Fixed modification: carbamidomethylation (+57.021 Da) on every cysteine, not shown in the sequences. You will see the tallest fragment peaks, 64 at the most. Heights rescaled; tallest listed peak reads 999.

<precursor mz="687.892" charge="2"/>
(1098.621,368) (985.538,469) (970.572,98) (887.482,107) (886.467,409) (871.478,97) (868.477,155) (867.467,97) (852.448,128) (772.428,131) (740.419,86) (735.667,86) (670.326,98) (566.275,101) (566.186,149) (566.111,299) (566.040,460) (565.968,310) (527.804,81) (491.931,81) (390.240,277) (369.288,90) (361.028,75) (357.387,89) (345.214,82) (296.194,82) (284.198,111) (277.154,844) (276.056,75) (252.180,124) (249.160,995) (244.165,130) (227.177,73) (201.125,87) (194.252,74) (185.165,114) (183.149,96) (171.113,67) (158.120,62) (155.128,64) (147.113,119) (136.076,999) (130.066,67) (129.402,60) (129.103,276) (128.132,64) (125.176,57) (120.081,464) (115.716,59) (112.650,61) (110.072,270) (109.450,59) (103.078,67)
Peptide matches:
- LYIVNLQWTPK	confident
Elemental formula: C67H103N15O16
Bond coverage: 7 of 10
Protein: NAD-dependent protein deacetylase sirtuin-7 (SIRT7, Q9NRC8)
Residues: 293-303
Organism: Homo sapiens
Explained peaks: 129.103: y1-H2O; 136.076: imm(Y); 147.113: y1; 244.165: y2; 249.160: a2; 277.154: b2; 345.214: y3; 390.240: b3; 772.428: y6; 868.477: y7-H2O; 886.467: y7; 985.538: y8; 1098.621: y9

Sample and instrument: Species sampled: Homo sapiens. Conditions of this sample: strain: Jurkat; extract: K-GG peptide immunoprecipitation; method: SILAC triple labelling (light/medium/heavy), basic reversed-phase fractionation; fraction: basic reversed-phase fraction 2. The proteins underwent trypsin digestion. Peptide fragmentation: HCD.